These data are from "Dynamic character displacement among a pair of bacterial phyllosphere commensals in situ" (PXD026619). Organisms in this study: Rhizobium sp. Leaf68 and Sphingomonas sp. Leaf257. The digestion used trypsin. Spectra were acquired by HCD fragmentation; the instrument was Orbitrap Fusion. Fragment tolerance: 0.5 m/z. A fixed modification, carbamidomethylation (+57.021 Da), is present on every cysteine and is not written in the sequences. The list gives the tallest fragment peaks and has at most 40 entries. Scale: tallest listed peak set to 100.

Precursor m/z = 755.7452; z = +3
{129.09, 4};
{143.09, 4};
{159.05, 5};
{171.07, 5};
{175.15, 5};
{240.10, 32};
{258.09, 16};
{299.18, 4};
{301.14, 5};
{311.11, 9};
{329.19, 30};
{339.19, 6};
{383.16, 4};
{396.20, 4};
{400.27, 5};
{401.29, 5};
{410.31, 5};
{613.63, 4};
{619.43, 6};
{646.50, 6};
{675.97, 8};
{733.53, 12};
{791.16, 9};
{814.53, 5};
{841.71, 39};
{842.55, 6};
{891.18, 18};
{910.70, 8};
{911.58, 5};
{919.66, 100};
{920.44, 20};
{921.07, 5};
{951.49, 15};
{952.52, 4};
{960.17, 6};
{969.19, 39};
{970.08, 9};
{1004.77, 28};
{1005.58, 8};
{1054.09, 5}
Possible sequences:
#1 ASVAVGVTDDLTGKHNAVELLR [99%]
Modified residues: none; Molecular formula: C97H165N29O33; Theoretical neutral mass: 2264.2125 Da; Precursor error: +0.6 ppm; Source protein: Alanine--tRNA ligase (alaS, A0A7Y7UPD6); Position in protein: 820-841; Observed mass: 2264.214 Da; Order taken from the database: A1-S2, T12-K14, N16-E19
Fragment matches: b2 159.05, y1 175.15, b3-H2O 240.10, b3 258.09, a4 301.14, b4-H2O 311.11, b4 329.19, y3-H2O 383.16, a5 400.27, y3 401.29, b5-H2O 410.31, y11^2 619.43, y18^3 646.50, y12^2 675.97, y13^2 733.53, y14^2 791.16, y7 814.53, y15^2 841.71, y16^2 891.18, y17^2 919.66, y8 951.49, y8+i 952.52, y18-H2O^2 960.17, y18^2 969.19, y19^2 1004.77, y20^2 1054.09